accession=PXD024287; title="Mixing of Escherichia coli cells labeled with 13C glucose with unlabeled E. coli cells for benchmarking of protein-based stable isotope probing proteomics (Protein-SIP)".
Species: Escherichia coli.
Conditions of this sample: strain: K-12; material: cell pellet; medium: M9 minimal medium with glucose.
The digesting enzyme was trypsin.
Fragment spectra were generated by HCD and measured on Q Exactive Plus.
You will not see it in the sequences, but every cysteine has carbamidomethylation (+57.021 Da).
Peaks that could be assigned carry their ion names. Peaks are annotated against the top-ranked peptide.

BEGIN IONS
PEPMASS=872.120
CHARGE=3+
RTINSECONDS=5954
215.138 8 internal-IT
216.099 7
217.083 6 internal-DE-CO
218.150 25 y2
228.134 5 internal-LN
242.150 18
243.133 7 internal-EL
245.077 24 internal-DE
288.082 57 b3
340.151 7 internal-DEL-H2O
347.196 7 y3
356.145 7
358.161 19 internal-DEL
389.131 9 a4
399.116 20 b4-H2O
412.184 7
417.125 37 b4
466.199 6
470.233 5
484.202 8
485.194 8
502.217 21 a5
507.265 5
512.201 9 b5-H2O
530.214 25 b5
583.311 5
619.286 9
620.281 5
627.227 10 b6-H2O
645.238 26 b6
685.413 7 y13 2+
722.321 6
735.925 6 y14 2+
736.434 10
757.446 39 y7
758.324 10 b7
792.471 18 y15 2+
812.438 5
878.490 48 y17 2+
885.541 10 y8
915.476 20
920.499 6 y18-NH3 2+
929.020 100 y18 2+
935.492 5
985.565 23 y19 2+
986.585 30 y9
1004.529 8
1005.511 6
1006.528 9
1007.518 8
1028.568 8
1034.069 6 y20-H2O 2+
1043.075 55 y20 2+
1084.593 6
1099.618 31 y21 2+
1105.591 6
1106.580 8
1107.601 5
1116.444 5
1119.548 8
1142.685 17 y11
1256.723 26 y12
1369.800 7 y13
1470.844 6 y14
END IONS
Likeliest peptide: DGDELDITGDLTLNGVTKPVTLEAK (0.99)
Formula: C112H188N28O43 | Theoretical neutral mass: 2613.3385 Da | Matched intensity: 78% | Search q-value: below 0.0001 | Organism: Escherichia coli | Order not shown by the fragments: D1-D3, G9-D10, G15-V16, P19-L22, A24-K25